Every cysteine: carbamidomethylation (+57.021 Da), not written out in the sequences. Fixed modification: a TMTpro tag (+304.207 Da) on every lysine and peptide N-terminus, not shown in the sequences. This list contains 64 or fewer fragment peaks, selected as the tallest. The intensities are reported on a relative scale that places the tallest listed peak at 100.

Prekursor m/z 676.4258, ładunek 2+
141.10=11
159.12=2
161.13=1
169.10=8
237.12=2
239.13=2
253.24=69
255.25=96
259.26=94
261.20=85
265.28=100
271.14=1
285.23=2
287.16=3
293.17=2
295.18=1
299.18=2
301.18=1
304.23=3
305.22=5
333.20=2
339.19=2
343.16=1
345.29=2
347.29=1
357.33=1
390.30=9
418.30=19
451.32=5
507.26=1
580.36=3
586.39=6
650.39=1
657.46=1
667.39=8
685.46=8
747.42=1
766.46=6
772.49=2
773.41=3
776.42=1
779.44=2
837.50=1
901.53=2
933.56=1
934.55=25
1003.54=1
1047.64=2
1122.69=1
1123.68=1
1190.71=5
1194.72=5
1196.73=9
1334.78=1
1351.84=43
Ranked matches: {"LPAVSEK": 0.90}
Modified residues: only the fixed ones
Monoisotopic mass: 1350.8368 Da
Precursor mass error: +0.2 ppm
Bonds covered: 6 of 6
Stretches of unproven order: none
Explained peaks: whole tag = 305.22, a1 = 390.30, b1 = 418.30, y1 = 451.32, y2 = 580.36, b3 = 586.39, a4 = 657.46, y3 = 667.39, b4 = 685.46, y4 = 766.46, b5 = 772.49, y5 = 837.50, b6 = 901.53, y6 = 934.55, p = 1351.84

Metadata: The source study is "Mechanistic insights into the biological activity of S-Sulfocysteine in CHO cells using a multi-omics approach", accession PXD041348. This one is from Cricetulus griseus. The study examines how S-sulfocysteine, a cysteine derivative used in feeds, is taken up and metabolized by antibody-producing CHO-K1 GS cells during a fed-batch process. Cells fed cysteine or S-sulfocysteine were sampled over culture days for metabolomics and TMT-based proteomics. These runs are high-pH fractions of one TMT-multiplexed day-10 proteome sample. Sample details: run type: fraction series; strain: CHO-K1 GS; material: cells; extract: tryptic peptides, high pH reversed-phase fraction; fraction: fraction 3. The sample was digested using trypsin. Instrument used: timsTOF Pro.